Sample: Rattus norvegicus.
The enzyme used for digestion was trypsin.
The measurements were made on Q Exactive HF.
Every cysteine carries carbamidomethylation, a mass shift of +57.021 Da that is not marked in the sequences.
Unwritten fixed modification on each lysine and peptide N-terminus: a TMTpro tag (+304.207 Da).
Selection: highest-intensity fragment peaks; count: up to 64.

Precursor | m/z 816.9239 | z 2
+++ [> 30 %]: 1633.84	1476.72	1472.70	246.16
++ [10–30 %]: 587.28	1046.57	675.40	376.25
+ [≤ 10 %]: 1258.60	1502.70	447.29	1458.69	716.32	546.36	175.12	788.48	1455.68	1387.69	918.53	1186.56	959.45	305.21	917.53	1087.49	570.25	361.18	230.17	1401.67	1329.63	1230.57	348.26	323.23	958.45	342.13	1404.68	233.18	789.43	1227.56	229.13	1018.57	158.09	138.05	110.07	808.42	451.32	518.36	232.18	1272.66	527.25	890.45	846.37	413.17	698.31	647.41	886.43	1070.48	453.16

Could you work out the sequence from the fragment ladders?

The 2+ precursor ion, m/z 816.9239, has neutral mass 1631.833 Da.

y series read C-terminus first; origin at water plus a proton (19.018):
y1 175.12: +156.10 = R
y2 246.16: +71.04 = A
y3 361.18: +115.02 = D
y5 587.28: +226.10 = tentatively E + P, order unknown
y6 716.32: +129.04 = E
y8 958.45: +242.13 = tentatively E + L/I, order unknown
y9 1087.49: +129.04 = E
y10 1186.56: +99.07 = V
Intact peptide (MH+) less the final y ion: 446.28 = tentatively A + A, after taking off the terminal +304.21

The b ladder begins at 1.007 (a proton) and is read from the N-terminus:
b1 376.25: +375.24 = A with the terminal +304.21
b2 447.29: +71.04 = A
b3 546.36: +99.07 = V
b4 675.40: +129.04 = E
b5 788.48: +113.08 = L/I
b6 917.53: +129.05 = E
b7 1046.57: +129.04 = E
b9 1272.66: +226.09 = tentatively E + P, order unknown
b10 1387.69: +115.03 = D
Gap from the last b ion to MH+ - H2O: 227.14 = tentatively A + R, or L/I + N, or Q + V, order unknown

Partial sequence: AAVELEE[226.09 Da]DAR. L stands for leucine or isoleucine, which have the same mass.

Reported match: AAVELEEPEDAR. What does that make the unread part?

226.09: PE, 226.095 by calculation
The peptide's calculated mass is 1631.833 Da.

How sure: secure
Peaks accounted for: 175.12 [y1 +R], 246.16 [y2 +A], 361.18 [y3 +D], 587.28 [y5 +PE], 716.32 [y6 +E], 958.45 [y8 +LE], 1087.49 [y9 +E], 1186.56 [y10 +V], 376.25 [b1 +A], 447.29 [b2 +A], 546.36 [b3 +V], 675.40 [b4 +E], 788.48 [b5 +L], 917.53 [b6 +E], 1046.57 [b7 +E], 1272.66 [b9 +PE], 1387.69 [b10 +D], 158.09 [y1-NH3], 229.13 [y2-NH3], 570.25 [y5-NH3], 698.31 [y6-H2O], 348.26 [a1], 518.36 [a3], 647.41 [a4], 1018.57 [a7], 808.42 [precursor-NH3^2], 342.13 [int. PED], 413.17 [int. PEDA], 305.21 [intact tag]